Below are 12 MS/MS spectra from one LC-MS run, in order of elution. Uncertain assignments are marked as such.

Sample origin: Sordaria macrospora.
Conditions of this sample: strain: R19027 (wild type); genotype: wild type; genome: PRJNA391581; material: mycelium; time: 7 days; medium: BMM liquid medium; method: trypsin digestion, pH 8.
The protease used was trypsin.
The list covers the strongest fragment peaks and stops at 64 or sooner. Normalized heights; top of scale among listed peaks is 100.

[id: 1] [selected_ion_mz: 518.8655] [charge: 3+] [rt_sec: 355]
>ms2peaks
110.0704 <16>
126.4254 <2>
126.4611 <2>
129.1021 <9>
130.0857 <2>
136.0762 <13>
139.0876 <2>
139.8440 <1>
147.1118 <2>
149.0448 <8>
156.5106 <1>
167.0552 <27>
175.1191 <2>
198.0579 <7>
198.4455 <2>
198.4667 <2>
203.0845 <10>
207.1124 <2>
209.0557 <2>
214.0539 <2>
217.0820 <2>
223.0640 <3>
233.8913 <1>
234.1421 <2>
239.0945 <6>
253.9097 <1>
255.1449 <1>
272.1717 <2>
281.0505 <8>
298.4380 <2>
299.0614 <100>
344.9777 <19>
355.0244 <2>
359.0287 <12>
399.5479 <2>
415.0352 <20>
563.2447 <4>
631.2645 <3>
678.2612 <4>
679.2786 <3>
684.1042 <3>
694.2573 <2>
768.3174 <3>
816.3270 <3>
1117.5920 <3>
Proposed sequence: M[Oxidation]M[Oxidation]SEGTAHDC[Carbamidomethyl]MPR [0.80]
Ion assignments:
ion	m/z
imm H	110.0704
y1	175.1191
y2-NH3	255.1449
y2	272.1717
y4	563.2447
y5	678.2612

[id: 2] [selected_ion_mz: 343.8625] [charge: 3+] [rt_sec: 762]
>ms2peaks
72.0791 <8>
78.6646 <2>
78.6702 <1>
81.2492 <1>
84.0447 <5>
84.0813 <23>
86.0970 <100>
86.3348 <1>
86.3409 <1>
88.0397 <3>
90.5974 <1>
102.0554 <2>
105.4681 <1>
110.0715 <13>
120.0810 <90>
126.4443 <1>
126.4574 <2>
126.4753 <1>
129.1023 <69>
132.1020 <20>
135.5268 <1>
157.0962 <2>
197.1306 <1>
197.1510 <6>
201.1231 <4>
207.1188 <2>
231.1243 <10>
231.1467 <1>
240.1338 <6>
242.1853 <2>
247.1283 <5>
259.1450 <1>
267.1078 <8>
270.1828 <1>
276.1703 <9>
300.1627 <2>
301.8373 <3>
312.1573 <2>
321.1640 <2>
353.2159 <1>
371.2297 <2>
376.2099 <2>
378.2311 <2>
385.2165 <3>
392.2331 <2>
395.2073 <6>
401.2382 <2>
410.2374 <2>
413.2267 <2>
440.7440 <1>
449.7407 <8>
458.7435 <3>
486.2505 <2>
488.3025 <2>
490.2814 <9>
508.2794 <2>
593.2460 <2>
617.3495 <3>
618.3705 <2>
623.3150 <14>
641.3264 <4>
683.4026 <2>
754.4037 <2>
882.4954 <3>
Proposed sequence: FKHEKLDL [0.99]
Ion assignments:
ion	m/z
imm E-H2O	84.0447
imm K-NH3	84.0813
imm L/I	86.0970
imm D	88.0397
imm E	102.0554
imm H	110.0715
imm F	120.0810
y1	132.1020
b3^2	207.1188
internal-KL	242.1853
y2	247.1283
b2-NH3	259.1450
internal-HE	267.1078
b2	276.1703
internal-EKL-H2O	353.2159
internal-EKL	371.2297
b6^2	392.2331
b3	413.2267
b7-H2O^2	440.7440
b7^2	449.7407
y4	488.3025
y5	617.3495
y6	754.4037
y7	882.4954

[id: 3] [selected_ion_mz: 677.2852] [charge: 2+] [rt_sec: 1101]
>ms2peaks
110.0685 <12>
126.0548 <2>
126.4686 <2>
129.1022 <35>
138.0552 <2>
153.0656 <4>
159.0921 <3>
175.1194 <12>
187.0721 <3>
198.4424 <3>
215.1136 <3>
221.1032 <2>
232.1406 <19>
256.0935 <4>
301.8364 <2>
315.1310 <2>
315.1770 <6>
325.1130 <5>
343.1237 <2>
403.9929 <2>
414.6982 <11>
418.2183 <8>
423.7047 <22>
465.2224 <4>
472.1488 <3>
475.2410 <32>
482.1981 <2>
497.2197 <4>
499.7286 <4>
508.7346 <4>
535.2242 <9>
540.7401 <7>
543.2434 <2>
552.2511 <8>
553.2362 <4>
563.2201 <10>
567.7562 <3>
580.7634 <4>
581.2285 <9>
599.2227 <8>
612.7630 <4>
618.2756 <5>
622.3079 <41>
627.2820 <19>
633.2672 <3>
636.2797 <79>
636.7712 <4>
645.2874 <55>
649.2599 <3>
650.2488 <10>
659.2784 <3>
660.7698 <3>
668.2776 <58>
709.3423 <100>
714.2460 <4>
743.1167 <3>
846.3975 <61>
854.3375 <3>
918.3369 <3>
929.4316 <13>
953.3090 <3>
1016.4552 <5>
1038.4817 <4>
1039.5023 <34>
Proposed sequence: EGSSM[Oxidation]HSFGWGR [0.99]
Ion assignments:
ion	m/z
imm H	110.0685
imm W	159.0921
y1	175.1194
b2	187.0721
y2-NH3	215.1136
y2	232.1406
b3-H2O	256.0935
b4-H2O	343.1237
y7-H2O^2	414.6982
y3	418.2183
y7^2	423.7047
y8-CH4SO^2	465.2224
y4	475.2410
y8^2	497.2197
y9-CH4SO^2	508.7346
y9^2	540.7401
y11-CH4SO^2	580.7634
b11-H2O^2	581.2285
y11^2	612.7630
y5	622.3079
parent-CH4SO^2	645.2874
parent-H2O^2	668.2776
y6	709.3423
b7-H2O	714.2460
y7	846.3975
b9-H2O	918.3369
y8-CH4SO	929.4316

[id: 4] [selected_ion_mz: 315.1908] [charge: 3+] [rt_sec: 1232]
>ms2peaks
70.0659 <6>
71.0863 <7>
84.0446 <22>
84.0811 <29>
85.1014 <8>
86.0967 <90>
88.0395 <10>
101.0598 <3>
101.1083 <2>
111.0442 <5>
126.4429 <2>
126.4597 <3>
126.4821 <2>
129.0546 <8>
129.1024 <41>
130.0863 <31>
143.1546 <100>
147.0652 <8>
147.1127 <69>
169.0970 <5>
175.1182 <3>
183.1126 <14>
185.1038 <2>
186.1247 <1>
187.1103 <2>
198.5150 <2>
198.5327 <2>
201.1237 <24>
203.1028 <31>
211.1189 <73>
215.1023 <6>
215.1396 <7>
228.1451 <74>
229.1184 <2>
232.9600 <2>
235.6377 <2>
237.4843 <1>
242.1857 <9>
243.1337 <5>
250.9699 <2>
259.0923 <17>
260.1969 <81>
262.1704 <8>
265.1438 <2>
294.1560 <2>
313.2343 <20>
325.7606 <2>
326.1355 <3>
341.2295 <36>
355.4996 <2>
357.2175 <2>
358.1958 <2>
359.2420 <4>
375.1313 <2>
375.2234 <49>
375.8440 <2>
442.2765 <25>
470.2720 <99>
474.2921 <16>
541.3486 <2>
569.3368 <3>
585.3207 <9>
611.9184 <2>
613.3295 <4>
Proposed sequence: ARLEVDLK [0.99]
Ion assignments:
ion	m/z
imm E-H2O	84.0446
imm K-NH3	84.0811
imm L/I	86.0967
imm D	88.0395
imm K	101.1083
y1-H2O	129.1024
y1-NH3	130.0863
y1	147.1127
internal-EV-CO	201.1237
b2-NH3	211.1189
internal-VD	215.1023
internal-LE-CO	215.1396
b2	228.1451
internal-EV	229.1184
b4^2	235.6377
y2-H2O	242.1857
internal-LE	243.1337
y2	260.1969
a3	313.2343
b3	341.2295
y3-NH3	358.1958
y3	375.2234
a4	442.2765
b4	470.2720
y4	474.2921
a5	541.3486
b5	569.3368
y5-H2O	585.3207

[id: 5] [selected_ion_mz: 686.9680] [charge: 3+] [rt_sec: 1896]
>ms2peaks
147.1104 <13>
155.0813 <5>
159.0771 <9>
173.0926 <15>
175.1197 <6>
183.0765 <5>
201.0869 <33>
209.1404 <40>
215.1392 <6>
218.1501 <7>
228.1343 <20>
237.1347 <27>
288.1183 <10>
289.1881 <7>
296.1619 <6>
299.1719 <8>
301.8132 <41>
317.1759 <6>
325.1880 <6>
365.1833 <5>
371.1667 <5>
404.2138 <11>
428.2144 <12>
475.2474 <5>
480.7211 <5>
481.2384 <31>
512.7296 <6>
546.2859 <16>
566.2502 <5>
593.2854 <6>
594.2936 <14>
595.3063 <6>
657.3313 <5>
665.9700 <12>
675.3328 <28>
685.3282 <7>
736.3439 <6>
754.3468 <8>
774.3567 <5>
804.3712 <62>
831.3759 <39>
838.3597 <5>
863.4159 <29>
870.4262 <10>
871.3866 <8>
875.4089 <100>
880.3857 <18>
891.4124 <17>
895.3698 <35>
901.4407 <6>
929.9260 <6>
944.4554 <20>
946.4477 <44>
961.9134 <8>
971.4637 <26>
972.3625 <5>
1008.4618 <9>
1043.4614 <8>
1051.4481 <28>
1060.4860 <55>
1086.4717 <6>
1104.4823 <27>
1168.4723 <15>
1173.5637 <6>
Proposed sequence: HVETTWHC[Carbamidomethyl]LGTC[Carbamidomethyl]SM[Oxidation]APR [0.90]
Ion assignments:
ion	m/z
y1	175.1197
a2	209.1404
b2	237.1347
b6-H2O	736.3439
b6	754.3468
y7-CH4SO	774.3567
y8-CH4SO	831.3759
y7	838.3597
a7	863.4159
b7	891.4124
y8	895.3698
y9	1008.4618
b8	1051.4481
y10	1168.4723
Another precursor seems to contribute: EALNAAEEAADAAK (2+, m/z 687.33): b2 201.0869, y2 218.1501, y3 289.1881, y4 404.2138, b4 428.2144, y6 546.2859, y7 675.3328, y8 804.3712, y9 875.4089, y10 946.4477, y11 1060.4860

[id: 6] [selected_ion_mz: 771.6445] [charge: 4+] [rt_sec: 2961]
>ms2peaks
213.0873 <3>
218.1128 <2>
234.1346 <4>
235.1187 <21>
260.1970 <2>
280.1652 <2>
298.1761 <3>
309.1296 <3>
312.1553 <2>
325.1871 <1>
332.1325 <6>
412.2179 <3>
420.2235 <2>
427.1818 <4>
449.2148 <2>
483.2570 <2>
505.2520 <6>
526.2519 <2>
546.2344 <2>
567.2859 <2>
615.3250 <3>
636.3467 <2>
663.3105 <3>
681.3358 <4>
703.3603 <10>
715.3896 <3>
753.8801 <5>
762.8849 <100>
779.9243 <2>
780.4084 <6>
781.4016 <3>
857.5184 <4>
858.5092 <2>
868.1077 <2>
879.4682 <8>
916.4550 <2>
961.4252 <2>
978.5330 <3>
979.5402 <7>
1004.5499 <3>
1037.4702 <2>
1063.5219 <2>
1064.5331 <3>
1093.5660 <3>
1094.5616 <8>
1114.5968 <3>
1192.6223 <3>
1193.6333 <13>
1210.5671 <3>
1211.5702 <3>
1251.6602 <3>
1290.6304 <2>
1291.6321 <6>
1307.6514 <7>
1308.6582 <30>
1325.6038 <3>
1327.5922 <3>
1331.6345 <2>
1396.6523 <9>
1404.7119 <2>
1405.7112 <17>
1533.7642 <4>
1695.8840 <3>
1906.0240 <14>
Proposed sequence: SPLNATDSAGYTPLHHAVAEGHGDAAVALLK [0.90]
Ion assignments:
ion	m/z
y2	260.1970
b3-H2O	280.1652
b3	298.1761
b4	412.2179
b5	483.2570
b6-NH3	567.2859
y16^2	779.9243
y9	857.5184
y13	1251.6602
y17	1695.8840
y19	1906.0240
Another precursor seems to contribute: HPDVDVVVNFASSR (2+, m/z 771.39): b2 235.1187, y4 420.2235, b4 449.2148, b6 663.3105, y6 681.3358, y8 879.4682, y9 978.5330, y10 1093.5660, y12 1307.6514, y13 1404.7119

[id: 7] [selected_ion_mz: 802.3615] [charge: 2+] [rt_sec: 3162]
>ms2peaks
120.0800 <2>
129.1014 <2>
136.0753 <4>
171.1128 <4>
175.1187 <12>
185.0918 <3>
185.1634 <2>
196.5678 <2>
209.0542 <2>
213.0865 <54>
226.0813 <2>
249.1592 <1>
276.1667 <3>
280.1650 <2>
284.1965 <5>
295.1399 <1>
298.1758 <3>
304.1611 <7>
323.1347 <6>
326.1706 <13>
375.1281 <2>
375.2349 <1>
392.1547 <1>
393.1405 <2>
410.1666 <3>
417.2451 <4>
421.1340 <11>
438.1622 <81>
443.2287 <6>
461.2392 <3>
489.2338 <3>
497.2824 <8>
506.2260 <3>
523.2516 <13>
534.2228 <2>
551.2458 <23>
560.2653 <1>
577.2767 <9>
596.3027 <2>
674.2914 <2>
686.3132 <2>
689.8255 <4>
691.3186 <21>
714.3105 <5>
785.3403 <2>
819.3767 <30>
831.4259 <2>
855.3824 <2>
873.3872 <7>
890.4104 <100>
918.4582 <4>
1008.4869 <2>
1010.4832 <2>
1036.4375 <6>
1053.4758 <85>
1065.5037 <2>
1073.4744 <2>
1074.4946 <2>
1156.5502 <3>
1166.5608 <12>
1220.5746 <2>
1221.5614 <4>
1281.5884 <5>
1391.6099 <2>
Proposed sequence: [Gln->pyro-Glu]-QNPDLYAQNC[Carbamidomethyl]IER [0.99]
Ion assignments:
ion	m/z
imm Y	136.0753
y1	175.1187
internal-PD-CO	185.0918
b2-NH3	209.0542
internal-PD	213.0865
b2	226.0813
a3	295.1399
y2	304.1611
b3	323.1347
internal-PDL	326.1706
a4	410.1666
y3	417.2451
b4-NH3	421.1340
b4	438.1622
internal-PDLY	489.2338
a5	523.2516
b5-NH3	534.2228
b5	551.2458
y4	577.2767
y5-NH3	674.2914
a6	686.3132
y11^2	689.8255
y5	691.3186
b6	714.3105
b7	785.3403
y6	819.3767
y7-NH3	873.3872
y7	890.4104
y8	1053.4758
y9	1166.5608
y10	1281.5884

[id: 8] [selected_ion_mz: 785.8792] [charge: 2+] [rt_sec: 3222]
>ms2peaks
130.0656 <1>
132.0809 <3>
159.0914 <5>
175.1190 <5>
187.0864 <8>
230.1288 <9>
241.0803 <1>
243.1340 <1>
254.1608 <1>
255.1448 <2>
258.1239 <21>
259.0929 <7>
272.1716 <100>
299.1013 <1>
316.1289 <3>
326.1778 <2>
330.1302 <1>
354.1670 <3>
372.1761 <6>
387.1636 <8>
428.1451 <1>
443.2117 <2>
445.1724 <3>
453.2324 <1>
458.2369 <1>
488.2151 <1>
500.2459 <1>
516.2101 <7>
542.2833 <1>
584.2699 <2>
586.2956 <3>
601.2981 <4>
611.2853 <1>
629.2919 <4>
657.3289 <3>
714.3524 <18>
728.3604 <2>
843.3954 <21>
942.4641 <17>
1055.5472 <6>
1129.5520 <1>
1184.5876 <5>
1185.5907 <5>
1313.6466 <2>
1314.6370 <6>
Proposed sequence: AWEELVEGAQADPR [0.99]
Ion assignments:
ion	m/z
imm W	159.0914
y1	175.1190
a2	230.1288
internal-EE-H2O	241.0803
internal-EL	243.1340
y2-H2O	254.1608
y2-NH3	255.1448
b2	258.1239
internal-EE	259.0929
y2	272.1716
internal-WE	316.1289
internal-EEL-H2O	354.1670
internal-EEL	372.1761
b3	387.1636
internal-WEE	445.1724
y4	458.2369
a4	488.2151
b4	516.2101
y5	586.2956
a5	601.2981
b5-H2O	611.2853
b5	629.2919
y6	657.3289
y7	714.3524
b6	728.3604
y8	843.3954
y9	942.4641
y10	1055.5472
y11	1184.5876
y11 13C	1185.5907

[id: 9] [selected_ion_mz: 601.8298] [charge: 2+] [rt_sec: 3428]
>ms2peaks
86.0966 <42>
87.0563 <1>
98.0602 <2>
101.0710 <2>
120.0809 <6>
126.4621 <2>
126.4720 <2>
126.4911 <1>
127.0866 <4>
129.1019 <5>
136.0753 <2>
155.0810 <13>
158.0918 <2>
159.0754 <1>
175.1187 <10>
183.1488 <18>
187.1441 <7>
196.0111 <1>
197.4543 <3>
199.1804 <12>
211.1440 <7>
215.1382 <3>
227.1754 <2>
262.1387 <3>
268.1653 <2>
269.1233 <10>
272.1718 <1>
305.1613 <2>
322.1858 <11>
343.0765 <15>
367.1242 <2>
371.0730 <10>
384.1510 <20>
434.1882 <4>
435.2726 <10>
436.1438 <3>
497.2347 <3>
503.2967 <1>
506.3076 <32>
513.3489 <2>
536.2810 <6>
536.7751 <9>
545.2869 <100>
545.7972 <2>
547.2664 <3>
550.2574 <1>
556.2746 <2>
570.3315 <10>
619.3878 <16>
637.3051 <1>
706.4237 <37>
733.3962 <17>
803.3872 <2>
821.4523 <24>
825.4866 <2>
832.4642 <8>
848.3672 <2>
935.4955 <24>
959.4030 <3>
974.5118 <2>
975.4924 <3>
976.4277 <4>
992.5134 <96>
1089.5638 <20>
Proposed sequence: LPGNDSIAIFR [0.99]
Ion assignments:
ion	m/z
imm L/I	86.0966
imm N	87.0563
imm F	120.0809
internal-PG-CO	127.0866
internal-PG	155.0810
y1-NH3	158.0918
y1	175.1187
a2	183.1488
b2	211.1440
b3	268.1653
internal-PGN	269.1233
y2-NH3	305.1613
y2	322.1858
internal-PGND	384.1510
y3	435.2726
b5	497.2347
y4	506.3076
y10-H2O^2	536.2810
y10-NH3^2	536.7751
y10^2	545.2869
y5	619.3878
y6	706.4237
y7	821.4523
y8	935.4955
y9-H2O	974.5118
y9-NH3	975.4924
y9	992.5134
y10	1089.5638

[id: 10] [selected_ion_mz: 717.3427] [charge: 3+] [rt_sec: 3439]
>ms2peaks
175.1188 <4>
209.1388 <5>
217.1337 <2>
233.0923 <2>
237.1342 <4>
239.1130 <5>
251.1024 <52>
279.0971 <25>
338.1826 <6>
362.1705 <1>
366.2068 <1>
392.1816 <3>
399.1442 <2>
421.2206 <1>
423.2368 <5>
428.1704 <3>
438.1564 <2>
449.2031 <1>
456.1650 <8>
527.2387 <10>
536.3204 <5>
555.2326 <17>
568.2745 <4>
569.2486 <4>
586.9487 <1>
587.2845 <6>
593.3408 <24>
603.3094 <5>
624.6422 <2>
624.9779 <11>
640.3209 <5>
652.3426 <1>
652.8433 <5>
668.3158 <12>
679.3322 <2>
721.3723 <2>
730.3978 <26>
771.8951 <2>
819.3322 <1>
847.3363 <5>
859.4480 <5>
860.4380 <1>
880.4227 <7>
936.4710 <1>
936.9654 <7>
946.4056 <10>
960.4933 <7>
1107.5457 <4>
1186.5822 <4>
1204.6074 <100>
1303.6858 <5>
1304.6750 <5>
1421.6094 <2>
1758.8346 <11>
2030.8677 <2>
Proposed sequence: DYLGC[Carbamidomethyl]THVPFTEHGIFTR [0.99]
Ion assignments:
ion	m/z
y1	175.1188
internal-HV-CO	209.1388
internal-HV	237.1342
internal-TH	239.1130
a2	251.1024
b2	279.0971
internal-THV	338.1826
b3	392.1816
internal-C[Carbamidomethyl]TH	399.1442
y7-H2O^2	421.2206
y3	423.2368
b4	449.2031
internal-GC[Carbamidomethyl]TH	456.1650
y4	536.3204
y15^3	586.9487
y5	593.3408
y16^3	624.6422
y11^2	652.3426
y6	730.3978
b7	847.3363
y7	859.4480
y16^2	936.4710
b8	946.4056
y8	960.4933
y9	1107.5457
y10-H2O	1186.5822
y10	1204.6074
y11	1303.6858
y15	1758.8346

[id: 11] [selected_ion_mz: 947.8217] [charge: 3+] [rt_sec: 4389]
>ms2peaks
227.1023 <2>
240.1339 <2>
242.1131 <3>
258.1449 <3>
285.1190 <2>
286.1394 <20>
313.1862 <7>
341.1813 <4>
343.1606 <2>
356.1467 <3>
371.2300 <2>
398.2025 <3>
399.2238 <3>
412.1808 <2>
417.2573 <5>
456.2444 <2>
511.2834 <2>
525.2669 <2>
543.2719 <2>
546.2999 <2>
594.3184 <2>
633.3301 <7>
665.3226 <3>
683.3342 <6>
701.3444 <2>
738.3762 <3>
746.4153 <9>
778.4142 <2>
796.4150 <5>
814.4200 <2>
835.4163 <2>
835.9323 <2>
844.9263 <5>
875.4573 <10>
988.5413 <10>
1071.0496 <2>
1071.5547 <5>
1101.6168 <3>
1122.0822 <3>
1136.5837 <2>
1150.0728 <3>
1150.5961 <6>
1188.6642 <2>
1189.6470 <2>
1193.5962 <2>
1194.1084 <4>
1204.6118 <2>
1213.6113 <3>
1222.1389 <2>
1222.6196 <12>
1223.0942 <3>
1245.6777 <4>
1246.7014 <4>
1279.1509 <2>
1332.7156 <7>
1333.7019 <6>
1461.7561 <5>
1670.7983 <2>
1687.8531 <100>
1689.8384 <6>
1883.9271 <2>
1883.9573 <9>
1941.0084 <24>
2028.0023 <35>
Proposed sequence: GDLLGSGTISGPVPEESGSLLELSEGGKR [0.99]
Ion assignments:
ion	m/z
internal-PE	227.1023
internal-SGP	242.1131
a3	258.1449
b3	286.1394
internal-SGPV	341.1813
internal-PEE	356.1467
a4	371.2300
b4	399.2238
y4	417.2573
b5	456.2444
b6-H2O	525.2669
b6	543.2719
y5	546.2999
y6	633.3301
b8-H2O	683.3342
b8	701.3444
y7	746.4153
b9-H2O	796.4150
b9	814.4200
y16-H2O^2	835.4163
y8	875.4573
y9	988.5413
y21^2	1071.0496
y10	1101.6168
b13-H2O	1136.5837
y23^2	1150.0728
y11	1188.6642
y24^2	1193.5962
y24^2 13C	1194.1084
y25-NH3^2	1213.6113
y25^2	1222.1389
y12	1245.6777
y13	1332.7156
y14	1461.7561
y16-NH3	1670.7983
y16	1687.8531
y18	1883.9573
y19	1941.0084
y20	2028.0023

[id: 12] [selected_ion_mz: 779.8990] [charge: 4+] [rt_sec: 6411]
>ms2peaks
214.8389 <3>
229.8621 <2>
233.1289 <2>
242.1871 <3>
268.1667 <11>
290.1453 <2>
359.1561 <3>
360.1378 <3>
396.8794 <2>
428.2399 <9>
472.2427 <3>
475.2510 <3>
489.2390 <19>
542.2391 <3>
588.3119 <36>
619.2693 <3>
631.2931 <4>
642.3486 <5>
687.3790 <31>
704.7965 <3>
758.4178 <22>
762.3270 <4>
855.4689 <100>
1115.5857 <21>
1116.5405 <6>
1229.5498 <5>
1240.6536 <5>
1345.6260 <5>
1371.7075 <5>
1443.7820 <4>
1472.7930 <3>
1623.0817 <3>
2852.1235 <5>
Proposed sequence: AQC[Carbamidomethyl]SLAMAEATLLAVLKDDPYPAVVAQDR [0.90]
Ion assignments:
ion	m/z
internal-LK	242.1871
internal-PAV	268.1667
y2	290.1453
internal-KDD	359.1561
b3	360.1378
y8^2	428.2399
internal-LKDD	472.2427
y4	489.2390
b5-H2O	542.2391
y5	588.3119
b6	631.2931
y6	687.3790
y7	758.4178
b7	762.3270
y8	855.4689
y10	1115.5857
b12-H2O	1229.5498
y12	1345.6260